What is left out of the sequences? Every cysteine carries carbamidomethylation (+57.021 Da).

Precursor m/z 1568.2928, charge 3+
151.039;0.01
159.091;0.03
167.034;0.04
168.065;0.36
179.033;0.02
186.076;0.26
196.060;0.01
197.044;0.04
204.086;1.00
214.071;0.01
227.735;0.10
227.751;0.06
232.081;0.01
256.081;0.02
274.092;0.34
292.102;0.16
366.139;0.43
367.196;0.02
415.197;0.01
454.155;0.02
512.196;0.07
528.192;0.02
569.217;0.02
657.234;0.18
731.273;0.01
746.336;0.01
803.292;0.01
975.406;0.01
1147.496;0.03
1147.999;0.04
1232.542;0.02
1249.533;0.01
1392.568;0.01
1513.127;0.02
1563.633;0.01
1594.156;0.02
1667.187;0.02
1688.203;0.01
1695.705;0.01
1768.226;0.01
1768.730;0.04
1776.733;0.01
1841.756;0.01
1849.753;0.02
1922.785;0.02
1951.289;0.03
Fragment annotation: none
Top hit: unidentified

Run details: The proteins were cleaved with trypsin. Precursors were fragmented using HCD.